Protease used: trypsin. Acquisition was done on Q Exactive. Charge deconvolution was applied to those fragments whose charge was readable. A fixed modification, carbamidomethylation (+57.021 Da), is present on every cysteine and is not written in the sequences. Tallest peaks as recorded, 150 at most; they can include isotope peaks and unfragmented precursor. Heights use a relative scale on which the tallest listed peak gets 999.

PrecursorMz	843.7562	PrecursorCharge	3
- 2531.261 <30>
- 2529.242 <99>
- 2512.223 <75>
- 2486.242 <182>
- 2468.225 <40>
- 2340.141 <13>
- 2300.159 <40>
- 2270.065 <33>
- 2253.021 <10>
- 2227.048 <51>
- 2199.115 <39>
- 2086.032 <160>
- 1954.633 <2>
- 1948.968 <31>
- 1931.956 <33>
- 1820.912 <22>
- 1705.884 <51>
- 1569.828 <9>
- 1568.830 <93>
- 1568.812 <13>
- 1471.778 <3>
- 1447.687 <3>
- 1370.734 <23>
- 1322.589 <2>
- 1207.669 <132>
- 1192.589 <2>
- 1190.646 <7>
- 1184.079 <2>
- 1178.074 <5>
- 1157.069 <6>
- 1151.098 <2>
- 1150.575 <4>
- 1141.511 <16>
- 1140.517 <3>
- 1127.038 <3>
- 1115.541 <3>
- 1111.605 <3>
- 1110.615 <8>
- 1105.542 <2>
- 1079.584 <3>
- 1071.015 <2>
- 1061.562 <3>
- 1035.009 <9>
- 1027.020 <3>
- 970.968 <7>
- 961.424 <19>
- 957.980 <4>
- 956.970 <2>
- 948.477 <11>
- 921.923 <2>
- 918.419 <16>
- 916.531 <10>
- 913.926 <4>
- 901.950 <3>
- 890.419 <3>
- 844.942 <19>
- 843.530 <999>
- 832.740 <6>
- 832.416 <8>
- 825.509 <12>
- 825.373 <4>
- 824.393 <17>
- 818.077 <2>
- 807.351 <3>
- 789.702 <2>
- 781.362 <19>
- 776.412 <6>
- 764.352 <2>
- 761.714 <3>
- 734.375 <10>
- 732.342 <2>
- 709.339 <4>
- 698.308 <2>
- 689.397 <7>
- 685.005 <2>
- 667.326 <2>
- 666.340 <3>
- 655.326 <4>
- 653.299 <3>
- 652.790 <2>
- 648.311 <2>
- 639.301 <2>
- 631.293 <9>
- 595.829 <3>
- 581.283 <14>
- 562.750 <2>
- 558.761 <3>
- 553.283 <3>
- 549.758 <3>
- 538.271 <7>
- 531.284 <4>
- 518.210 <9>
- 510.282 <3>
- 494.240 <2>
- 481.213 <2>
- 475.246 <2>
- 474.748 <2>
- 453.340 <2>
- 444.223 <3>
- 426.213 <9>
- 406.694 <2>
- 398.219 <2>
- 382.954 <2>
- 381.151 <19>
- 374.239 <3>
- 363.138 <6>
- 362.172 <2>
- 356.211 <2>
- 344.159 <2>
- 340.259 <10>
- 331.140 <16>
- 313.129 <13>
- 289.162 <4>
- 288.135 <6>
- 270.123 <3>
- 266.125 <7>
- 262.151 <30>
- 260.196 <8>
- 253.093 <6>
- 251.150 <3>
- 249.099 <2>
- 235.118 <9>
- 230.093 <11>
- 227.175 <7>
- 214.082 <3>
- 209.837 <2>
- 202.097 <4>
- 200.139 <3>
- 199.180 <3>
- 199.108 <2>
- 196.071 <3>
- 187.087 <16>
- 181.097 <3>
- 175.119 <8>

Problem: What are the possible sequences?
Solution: [Carbamyl]-WTIHQDHPTYPGHARPFANIK
Probability: 90%

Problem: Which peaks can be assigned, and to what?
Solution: 260.196 is y2, 374.239 is y3, 689.397 is y6, 916.531 is y8, 1110.615 is y10, 1207.669 is y11, 1370.734 is y12, 1471.778 is y13, 1568.830 is y14, 1705.884 is y15, 1820.912 is y16, 1948.968 is y17, 2086.032 is y18, 2199.115 is y19, 2300.159 is y20, 1150.575 is y20(2+), 230.093 is b1, 331.140 is b2, 444.223 is b3, 581.283 is b4, 709.339 is b5, 961.424 is b7, 481.213 is b7(2+), 1322.589 is b10, 2270.065 is b19, 1190.646 is y11-17, 595.829 is y11-17(2+), 776.412 is y14-17(2+), 901.950 is y16-18(2+), 1931.956 is y17-17, 1035.009 is y18-17(2+), 313.129 is b2-18, 426.213 is b3-18, 1141.511 is b9-18, 652.790 is b10-18(2+), 2253.021 is b19-17, 202.097 is a1, 553.283 is a4, 2529.242 is prec, 181.097 is int(PT-18), 199.108 is int(PT), 235.118 is int(HP), 251.150 is int(IH), 253.093 is int(DH), 266.125 is int(HQ), 344.159 is int(PTY-18), 362.172 is int(PTY), 381.151 is int(HQD), 518.210 is int(HQDH), 653.299 is int(PTYPGH), 1569.828 is y14+i

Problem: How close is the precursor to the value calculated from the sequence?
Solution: m/z calculated: 843.7560. Resulting error: +0.2 ppm.

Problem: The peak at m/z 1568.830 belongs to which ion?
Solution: You are looking at y14 at m/z 1568.830, which corresponds to the last 14 residues (PTYPGHARPFANIK), charge 1+.

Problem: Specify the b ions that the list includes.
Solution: b1, b2, b3, b4, b5, b7, b10 and b19.

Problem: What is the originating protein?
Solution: Amidohydrolase 3 domain-containing protein (NEMVEDRAFT_v1g202708, A7RVE1), residues 448 to 468; number of other genes with the same peptide: 3.